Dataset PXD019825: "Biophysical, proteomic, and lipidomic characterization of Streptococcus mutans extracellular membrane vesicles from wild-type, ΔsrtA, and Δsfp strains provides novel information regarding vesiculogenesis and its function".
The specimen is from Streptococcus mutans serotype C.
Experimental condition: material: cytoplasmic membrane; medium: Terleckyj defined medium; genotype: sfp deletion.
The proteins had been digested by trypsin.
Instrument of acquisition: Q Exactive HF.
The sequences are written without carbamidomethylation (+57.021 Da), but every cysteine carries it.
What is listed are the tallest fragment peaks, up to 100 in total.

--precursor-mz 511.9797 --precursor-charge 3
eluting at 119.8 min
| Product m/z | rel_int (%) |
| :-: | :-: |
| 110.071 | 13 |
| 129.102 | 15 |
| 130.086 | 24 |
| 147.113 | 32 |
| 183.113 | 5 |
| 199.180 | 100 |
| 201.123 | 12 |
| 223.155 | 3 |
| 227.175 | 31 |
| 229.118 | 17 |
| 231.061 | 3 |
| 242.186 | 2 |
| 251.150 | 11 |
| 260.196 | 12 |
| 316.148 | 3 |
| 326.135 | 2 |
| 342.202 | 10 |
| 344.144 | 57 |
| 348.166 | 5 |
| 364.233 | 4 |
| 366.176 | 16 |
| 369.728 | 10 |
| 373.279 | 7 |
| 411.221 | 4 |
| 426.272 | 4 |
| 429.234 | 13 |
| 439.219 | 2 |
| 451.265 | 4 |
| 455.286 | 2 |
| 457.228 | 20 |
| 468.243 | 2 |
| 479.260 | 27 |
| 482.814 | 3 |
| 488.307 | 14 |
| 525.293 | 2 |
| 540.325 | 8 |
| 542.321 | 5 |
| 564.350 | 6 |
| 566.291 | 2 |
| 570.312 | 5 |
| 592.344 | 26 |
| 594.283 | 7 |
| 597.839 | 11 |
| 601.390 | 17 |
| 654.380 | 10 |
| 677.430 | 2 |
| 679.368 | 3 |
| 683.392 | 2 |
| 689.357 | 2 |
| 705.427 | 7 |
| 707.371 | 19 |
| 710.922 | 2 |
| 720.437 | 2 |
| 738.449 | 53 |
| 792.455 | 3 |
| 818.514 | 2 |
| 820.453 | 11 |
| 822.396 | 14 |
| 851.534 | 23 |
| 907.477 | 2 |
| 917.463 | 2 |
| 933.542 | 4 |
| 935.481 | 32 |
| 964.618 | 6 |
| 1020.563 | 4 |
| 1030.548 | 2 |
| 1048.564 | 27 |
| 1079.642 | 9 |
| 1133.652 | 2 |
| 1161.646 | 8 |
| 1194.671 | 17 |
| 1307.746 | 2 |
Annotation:
y1 +K	147.11
y2 +I	260.20
y3 +I	373.28
y4 +D	488.31
y5 +L	601.39
y6 +H	738.45
y6++	369.73
y7 +I	851.53
y7++	426.27
y8 +L	964.62
y8++	482.81
y9 +D	1079.64
y9++	540.33
y10 +D	1194.67
y10++	597.84
y11 +L	1307.75
y11++	654.38
y12++ +L	710.92
b2 +IL	227.18
b4 +LD	455.29
b5 +D	570.31
b6 +L	683.39
b8 +IH	933.54
b10 +LD	1161.65
y1-H2O	129.10
y1-NH3	130.09
y2-H2O	242.19
y6-H2O	720.44
a2	199.18
a5	542.32
a10	1133.65
int. LD-CO	201.12
int. IH-CO	223.16
int. LD	229.12
int. DD	231.06
int. IH	251.15
int. LLD	342.20
int. LDD	344.14
int. LIH	364.23
int. HLD	366.18
int. LLDD	457.23
int. DLIH	479.26
H immonium	110.07
Possible peptides: {"ILLDDLIHLDIIK": "very strong"}
Mods: none
Chemical formula: C72H124N16O20
Calculated mass: 1532.9178 Da
Error: -0.3 ppm
Bond coverage: 12 of 12
Source protein: Acetate kinase (ackA, Q8DS57)
Neutral mass: 1532.917 Da